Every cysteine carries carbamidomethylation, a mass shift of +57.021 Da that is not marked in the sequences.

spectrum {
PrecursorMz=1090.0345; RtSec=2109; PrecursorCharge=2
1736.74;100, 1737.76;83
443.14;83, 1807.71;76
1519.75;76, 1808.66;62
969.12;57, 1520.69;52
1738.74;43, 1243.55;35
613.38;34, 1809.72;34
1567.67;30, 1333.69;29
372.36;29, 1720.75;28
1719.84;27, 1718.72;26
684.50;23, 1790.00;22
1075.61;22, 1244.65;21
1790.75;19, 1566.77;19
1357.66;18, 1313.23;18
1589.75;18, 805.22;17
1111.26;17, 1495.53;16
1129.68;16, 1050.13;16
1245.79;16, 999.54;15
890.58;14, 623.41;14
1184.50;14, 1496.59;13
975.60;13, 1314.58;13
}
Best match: CGEISIYLDESDLAGIAPQK - fairly high
Mods: only the fixed ones
Theoretical neutral mass: 2178.0515 Da
Share of listed intensity explained: 61%
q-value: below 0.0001
From protein: Nucleic acid-binding protein (B2M23_09530, A0AAC9QUE9)
Position in protein: 49-68
Residues whose order the peaks leave open: C1-I6, Y7-L8, D9-E10, S11-L13, G15-I16, P18-K20
Peak identities: 372.36 y3, 443.14 y4, 613.38 y6, 684.50 y7, 999.54 y10, 1243.55 y12, 1519.75 y14, 1495.53 b13, 1566.77 b14, 1736.74 b16, 1807.71 b17, 805.22 b7-18, 1718.72 b16-18, 1244.65 y12 iso1, 1496.59 b13 iso1, 1520.69 y14 iso1, 1737.76 b16 iso1, 1808.66 b17 iso1

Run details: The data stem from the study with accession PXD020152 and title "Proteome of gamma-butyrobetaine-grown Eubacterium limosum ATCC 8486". Origin (species): Eubacterium limosum. Conditions of this sample: strain: ATCC 8486; genome: CP019962.1; material: cells; treatment: gamma-butyrobetaine as growth substrate; dose: 50 mM; medium: defined anaerobic low salt medium. Proteins were cut into peptides with trypsin. Instrument = Orbitrap Fusion. Fragment masses are of low resolution, good to about 0.5 m/z.